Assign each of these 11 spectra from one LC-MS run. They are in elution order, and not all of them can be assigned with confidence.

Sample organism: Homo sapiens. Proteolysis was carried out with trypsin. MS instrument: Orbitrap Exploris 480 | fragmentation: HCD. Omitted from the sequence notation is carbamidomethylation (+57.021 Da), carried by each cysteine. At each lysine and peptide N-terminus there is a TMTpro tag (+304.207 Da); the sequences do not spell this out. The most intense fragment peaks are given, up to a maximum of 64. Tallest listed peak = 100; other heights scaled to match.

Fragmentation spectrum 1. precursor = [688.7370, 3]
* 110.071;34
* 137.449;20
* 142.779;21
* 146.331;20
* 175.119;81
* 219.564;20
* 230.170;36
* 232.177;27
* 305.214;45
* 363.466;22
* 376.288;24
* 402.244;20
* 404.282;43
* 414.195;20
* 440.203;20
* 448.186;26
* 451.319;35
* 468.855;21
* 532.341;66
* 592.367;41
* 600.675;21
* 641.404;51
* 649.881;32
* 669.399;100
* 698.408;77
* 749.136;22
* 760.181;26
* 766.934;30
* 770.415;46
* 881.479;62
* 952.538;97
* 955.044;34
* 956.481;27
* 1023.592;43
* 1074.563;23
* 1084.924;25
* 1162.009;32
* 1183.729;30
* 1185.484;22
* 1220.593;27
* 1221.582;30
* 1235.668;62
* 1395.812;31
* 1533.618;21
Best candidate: VQHPN[Deamidated]GNKEK - confident, 99%
Chemical formula: C72[13C]21H153N19[15N]6O26
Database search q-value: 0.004
Organism: Homo sapiens
Marked peaks: Imm-H (110.071); intact tag (305.214); a1 (376.288); b1 (404.282); y1 (451.319); b2 (532.341); y5++ (592.367); a3 (641.404); y6++ (649.881); b3 (669.399); y7++ (698.408); y8++ (766.934); b5 (881.479); y5 (1183.729); y7 (1395.812)

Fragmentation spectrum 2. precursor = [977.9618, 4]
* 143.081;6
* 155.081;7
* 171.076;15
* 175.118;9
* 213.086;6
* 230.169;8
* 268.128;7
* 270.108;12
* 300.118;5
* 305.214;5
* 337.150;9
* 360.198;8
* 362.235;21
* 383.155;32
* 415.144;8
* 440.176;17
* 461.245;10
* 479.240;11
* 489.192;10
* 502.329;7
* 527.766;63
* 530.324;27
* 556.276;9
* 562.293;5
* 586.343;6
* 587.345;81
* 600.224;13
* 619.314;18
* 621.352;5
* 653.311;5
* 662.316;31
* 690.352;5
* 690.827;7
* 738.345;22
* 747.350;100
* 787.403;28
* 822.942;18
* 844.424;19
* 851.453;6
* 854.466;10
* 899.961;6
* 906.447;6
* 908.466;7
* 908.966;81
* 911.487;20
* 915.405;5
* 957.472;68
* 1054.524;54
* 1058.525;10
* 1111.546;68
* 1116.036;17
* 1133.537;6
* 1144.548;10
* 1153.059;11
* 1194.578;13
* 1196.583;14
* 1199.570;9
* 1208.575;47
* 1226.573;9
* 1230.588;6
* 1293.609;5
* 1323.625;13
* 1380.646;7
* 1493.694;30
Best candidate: unidentified

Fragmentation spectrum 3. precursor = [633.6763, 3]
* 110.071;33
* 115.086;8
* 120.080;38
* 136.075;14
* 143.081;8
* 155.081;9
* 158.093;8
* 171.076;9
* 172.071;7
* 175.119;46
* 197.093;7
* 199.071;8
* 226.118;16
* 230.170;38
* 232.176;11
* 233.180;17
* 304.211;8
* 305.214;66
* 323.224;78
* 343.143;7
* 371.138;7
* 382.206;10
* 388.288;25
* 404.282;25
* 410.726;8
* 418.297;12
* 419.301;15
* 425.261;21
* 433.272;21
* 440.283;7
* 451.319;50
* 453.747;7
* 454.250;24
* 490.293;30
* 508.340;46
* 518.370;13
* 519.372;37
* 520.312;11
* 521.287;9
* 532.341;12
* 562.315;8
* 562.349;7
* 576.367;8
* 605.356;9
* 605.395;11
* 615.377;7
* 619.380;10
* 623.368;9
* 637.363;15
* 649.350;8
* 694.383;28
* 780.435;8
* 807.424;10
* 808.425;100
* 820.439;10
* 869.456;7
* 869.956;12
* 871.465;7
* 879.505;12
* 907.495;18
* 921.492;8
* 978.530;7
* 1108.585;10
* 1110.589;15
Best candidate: QGFGNVATNT[Dehydrated]DGK - leaning, 65%; else QGFGNVAT[Dehydrated]NTDGK - doubtful, 10%; else QGFGNVATNTD[Dehydrated]GK - doubtful, 10%
Organism: Homo sapiens
Marked peaks for the leading candidate: Imm-F (120.080); intact tag (305.214); y5++ (410.726); b1 (433.272); y1 (451.319); b2 (490.293); y2 (508.340); y3-H2O (605.356); y3 (623.368); b3 (637.363); b4 (694.383); a5 (780.435); b5 (808.425); y5 (820.439); a6 (879.505); b6 (907.495); y6 (921.492); b7 (978.530)

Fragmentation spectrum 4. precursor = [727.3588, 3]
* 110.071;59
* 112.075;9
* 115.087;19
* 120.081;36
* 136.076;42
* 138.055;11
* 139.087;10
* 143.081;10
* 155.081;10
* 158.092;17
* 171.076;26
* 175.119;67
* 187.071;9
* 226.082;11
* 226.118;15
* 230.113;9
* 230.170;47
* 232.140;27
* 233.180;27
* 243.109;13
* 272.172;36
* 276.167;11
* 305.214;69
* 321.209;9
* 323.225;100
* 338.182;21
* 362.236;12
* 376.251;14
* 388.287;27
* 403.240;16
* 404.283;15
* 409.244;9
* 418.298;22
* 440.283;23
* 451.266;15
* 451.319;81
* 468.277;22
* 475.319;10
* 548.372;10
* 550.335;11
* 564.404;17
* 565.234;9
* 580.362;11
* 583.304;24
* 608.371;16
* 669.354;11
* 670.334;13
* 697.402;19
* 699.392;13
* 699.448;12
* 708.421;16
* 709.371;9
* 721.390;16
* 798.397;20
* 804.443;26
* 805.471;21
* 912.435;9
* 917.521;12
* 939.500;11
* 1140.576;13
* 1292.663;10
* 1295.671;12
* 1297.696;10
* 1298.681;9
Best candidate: YN[Deamidated]SQNQSNNQFVLYR - confident, 99%
Chemical formula: C89[13C]7H143N25[15N]2O31
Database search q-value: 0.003
Organism: Homo sapiens
Marked peaks: Imm-F (120.081); Imm-Y (136.076); y1-NH3 (158.092); y1 (175.119); intact tag (305.214); y2 (338.182); a1 (440.283); y3 (451.266); b1 (468.277); y4 (550.335); b2 (583.304); b3 (670.334); y5 (697.402); b4 (798.397); b5 (912.435); y7 (939.500); y9 (1140.576)

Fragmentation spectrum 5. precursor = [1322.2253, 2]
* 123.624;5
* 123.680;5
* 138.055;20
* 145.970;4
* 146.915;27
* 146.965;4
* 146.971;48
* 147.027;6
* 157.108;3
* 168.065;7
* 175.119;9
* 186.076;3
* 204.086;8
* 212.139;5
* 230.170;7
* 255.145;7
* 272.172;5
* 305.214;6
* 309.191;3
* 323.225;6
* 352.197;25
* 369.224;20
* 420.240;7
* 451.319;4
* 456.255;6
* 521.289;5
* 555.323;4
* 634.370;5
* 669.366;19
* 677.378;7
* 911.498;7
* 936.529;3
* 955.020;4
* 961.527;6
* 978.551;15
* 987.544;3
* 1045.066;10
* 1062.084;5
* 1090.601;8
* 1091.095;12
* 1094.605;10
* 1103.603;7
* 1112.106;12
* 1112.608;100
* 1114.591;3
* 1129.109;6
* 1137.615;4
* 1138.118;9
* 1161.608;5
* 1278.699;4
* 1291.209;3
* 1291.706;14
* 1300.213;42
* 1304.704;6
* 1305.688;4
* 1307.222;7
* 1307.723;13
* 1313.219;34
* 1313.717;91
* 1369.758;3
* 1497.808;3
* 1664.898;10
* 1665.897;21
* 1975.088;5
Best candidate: DTLTSRPAQGVVTTLENVSPPR at M+1 - confident, 99%
Chemical formula: C107[13C]7H193N31[15N]2O38
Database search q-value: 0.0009
Organism: Homo sapiens
Marked peaks: y1-H2O (157.108); y1 (175.119); y2-NH3 (255.145); y2 (272.172); intact tag (305.214); y3-NH3 (352.197); y3 (369.224); b1 (420.240); y4 (456.255); b2 (521.289); y5 (555.323); b3 (634.370); y6 (669.366); y8 (911.498); b6-NH3 (961.527); b6 (978.551); b16++ (987.544); y21++ (1112.106); y21++ M+1 (1112.608); b19-NH3++ (1129.109); b19++ (1137.615); b19++ M+1 (1138.118); p-NH3++ (1313.219); b10-H2O (1313.717); y16 (1664.898); y16 M+1 (1665.897)

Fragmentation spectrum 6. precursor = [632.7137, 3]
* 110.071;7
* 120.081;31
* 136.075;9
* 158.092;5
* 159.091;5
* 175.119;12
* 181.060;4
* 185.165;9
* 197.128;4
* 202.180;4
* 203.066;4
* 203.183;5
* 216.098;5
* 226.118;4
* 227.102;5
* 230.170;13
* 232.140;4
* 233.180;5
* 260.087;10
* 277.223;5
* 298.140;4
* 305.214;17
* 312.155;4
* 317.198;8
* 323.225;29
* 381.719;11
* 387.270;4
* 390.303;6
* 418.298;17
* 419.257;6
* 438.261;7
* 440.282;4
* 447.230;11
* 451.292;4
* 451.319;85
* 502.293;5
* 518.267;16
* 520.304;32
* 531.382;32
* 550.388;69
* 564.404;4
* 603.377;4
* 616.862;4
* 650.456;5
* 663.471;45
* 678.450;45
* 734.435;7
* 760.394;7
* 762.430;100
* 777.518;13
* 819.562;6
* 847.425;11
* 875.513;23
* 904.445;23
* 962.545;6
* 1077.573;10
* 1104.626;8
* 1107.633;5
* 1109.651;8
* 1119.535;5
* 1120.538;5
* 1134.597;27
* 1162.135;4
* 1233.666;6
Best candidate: NTLELSN[Deamidated]GVIVK - confident, 99%
Chemical formula: C72[13C]14H148N16[15N]4O26
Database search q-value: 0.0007
Organism: Homo sapiens
Marked peaks: int SN[Deamidated] (203.066); int SN[Deamidated]G (260.087); intact tag (305.214); b1 (419.257); y1 (451.319); b2-H2O (502.293); b2 (520.304); y2 (550.388); y3 (663.471); a4 (734.435); b4 (762.430); y5 (819.562); b5 (875.513); b6 (962.545); b7 (1077.573); b8 (1134.597); b9 (1233.666)

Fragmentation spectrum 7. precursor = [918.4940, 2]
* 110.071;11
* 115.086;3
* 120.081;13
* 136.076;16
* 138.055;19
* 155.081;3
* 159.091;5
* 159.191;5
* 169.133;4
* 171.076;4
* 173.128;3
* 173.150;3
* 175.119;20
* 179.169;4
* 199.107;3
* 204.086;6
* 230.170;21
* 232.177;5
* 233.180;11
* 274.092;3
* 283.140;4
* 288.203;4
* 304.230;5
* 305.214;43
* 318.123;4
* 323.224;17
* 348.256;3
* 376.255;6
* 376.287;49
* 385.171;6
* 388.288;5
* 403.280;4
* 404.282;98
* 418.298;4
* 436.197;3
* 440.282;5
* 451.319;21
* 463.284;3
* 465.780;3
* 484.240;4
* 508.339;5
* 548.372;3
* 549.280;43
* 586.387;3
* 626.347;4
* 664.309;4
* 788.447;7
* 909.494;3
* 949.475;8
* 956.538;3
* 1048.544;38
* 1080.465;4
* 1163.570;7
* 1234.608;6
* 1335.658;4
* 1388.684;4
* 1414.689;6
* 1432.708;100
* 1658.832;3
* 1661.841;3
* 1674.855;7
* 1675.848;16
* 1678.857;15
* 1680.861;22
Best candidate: VPTAN[Deamidated]VSVVDLTCR - confident, 99%
Chemical formula: C72[13C]7H135N19[15N]2O26S
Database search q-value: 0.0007
Organism: Homo sapiens
Marked peaks: y1 (175.119); int PT (199.107); intact tag (305.214); y2-NH3 (318.123); a1 (376.287); int PTAN[Deamidated] (385.171); b1 (404.282); y3 (436.197); int PTAN[Deamidated]V (484.240); y4 (549.280); y5 (664.309); b5 (788.447); p-H2O++ (909.494); y8 (949.475); b7-H2O (956.538); y9 (1048.544); y10 (1163.570); y11 (1234.608); y12 (1335.658); y13-H2O (1414.689); y13 (1432.708)

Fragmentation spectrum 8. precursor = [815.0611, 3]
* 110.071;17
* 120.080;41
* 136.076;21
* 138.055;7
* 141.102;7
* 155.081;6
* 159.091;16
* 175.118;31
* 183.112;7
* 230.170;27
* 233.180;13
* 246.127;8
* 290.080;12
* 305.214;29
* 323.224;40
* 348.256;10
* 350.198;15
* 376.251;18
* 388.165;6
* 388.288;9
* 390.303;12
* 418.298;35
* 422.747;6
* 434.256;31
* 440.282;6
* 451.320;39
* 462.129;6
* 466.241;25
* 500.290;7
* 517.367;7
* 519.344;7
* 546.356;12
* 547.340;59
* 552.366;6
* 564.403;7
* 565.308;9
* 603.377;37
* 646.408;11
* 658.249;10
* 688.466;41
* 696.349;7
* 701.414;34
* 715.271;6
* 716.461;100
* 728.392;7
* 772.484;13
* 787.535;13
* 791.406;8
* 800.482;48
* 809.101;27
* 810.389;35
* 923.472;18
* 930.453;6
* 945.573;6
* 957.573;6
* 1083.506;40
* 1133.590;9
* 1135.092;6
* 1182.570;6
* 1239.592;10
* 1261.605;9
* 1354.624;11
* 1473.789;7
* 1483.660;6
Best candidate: EIPGVCEN[Deamidated]GVCINMVGSFR - confident, 99%
Chemical formula: C97[13C]7H168N26[15N]2O33S3
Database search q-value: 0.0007
Organism: Homo sapiens
Marked peaks: Imm-F (120.080); y1 (175.118); intact tag (305.214); int CIN (388.165); b1 (434.256); int CEN[Deamidated]G (462.129); y4 (466.241); a2 (519.344); b2 (547.340); y5 (565.308); int PGVCEN[Deamidated] (658.249); y6 (696.349); b4 (701.414); a5 (772.484); b5 (800.482); y7 (810.389); y8 (923.472); y9 (1083.506); y10 (1182.570); y11 (1239.592); b9 (1261.605); y12 (1354.624); y13 (1483.660)

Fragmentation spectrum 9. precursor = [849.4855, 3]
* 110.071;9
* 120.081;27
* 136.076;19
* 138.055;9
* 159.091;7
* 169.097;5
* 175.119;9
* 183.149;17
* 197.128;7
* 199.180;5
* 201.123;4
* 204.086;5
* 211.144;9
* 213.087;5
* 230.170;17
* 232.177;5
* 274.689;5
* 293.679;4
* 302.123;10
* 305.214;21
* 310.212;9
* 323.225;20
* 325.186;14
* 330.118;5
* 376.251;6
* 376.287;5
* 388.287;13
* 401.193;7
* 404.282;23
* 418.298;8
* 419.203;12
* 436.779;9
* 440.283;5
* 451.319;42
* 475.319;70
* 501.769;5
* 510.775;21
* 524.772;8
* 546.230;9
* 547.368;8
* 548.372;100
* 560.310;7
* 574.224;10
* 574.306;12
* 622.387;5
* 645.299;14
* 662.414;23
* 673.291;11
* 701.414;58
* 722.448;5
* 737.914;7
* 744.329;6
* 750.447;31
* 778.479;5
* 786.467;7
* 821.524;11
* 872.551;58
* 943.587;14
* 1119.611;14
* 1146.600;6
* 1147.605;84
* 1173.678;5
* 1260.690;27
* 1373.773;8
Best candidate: VAPEEHPT[Dehydrated]LLTEAPLNPK - tentative, 55%; else VAPEE[Dehydrated]HPTLLTEAPLNPK - doubtful, 30%
Marked peaks for the leading candidate: Imm-H (110.071); int AP (169.097); int PL-CO (183.149); int T[Dehydrated]L (197.128); int PL (211.144); y2++ (274.689); intact tag (305.214); int T[Dehydrated]LL (310.212); int PLN (325.186); a1 (376.287); b1 (404.282); y5++ (436.779); y1 (451.319); b2 (475.319); y2 (548.372); b8++ (574.306); y3 (662.414); int PEEHPT[Dehydrated] (673.291); b4 (701.414); b11++ (737.914); y5 (872.551); y6 (943.587); a8 (1119.611); b8 (1147.605); y8 (1173.678); b9 (1260.690); b10 (1373.773)

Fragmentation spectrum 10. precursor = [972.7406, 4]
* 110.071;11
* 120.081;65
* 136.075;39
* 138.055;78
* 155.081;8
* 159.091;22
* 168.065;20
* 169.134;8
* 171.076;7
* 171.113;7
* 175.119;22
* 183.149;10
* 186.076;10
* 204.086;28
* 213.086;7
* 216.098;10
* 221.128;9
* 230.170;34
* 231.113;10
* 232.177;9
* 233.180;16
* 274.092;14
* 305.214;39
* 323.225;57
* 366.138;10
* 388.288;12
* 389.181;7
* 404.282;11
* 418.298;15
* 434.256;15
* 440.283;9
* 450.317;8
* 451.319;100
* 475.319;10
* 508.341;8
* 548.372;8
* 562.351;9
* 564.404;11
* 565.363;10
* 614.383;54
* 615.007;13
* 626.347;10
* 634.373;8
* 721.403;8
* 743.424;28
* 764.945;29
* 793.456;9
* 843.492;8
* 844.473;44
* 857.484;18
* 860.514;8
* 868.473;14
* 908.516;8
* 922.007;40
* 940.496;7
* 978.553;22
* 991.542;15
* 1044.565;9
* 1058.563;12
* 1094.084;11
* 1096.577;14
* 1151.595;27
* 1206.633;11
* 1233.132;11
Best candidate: ELSSFIDKGQELCADYSENTFTEYK at M+1 - confident, 98%
Chemical formula: C154[13C]21H267N33[15N]6O57S
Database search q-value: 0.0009
Organism: Homo sapiens
Marked peaks: Imm-F (120.081); Imm-Y (136.075); int NT (216.098); intact tag (305.214); b1 (434.256); y1 (451.319); y2 (614.383); b3 (634.373); b4 (721.403); y3 (743.424); b8++ (764.945); b9++ (793.456); y4 (844.473); b10++ (857.484); b5 (868.473); b11++ (922.007); b12++ (978.553); y5 (991.542); b13++ (1058.563); b14++ (1094.084); b7 (1096.577); b15++ (1151.595); y7 (1206.633); b16++ (1233.132)

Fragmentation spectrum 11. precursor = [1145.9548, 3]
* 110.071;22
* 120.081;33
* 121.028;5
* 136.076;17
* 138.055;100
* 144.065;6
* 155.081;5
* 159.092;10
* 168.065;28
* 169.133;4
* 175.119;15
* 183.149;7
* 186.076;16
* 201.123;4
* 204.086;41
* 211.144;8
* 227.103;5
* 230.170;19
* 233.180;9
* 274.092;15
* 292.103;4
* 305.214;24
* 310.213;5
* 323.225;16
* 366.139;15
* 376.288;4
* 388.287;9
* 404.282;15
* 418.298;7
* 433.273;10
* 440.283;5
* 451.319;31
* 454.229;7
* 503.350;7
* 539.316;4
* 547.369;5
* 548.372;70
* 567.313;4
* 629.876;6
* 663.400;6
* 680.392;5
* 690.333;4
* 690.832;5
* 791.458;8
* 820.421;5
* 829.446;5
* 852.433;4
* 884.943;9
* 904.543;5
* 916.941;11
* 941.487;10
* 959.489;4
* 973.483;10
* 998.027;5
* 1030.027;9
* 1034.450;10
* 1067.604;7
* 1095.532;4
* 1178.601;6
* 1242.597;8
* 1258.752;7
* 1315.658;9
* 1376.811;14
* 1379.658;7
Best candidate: VVSM[Oxidation]DENFHPLNELIPLVYIQDPK at M+1 - confident, 99%
Chemical formula: C145[13C]14H250N32[15N]4O45S
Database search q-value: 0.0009
Organism: Homo sapiens
Marked peaks: Imm-H (110.071); Imm-F (120.081); Imm-Y (136.076); intact tag (305.214); int PLV (310.213); a1 (376.288); b1 (404.282); y1 (451.319); int PLNE (454.229); b2 (503.350); y2 (548.372); int PLNEL (567.313); y3 (663.400); y9-NH3++ (680.392); b9++ (690.333); b9++ M+1 (690.832); y4 (791.458); y5 (904.543); b13++ (916.941); b14++ (973.483); b15++ (1030.027); y6 (1067.604); b7 (1095.532); b8-CH4SO (1178.601); b8 (1242.597); b9-CH4SO (1315.658); y9 (1376.811); b9 (1379.658)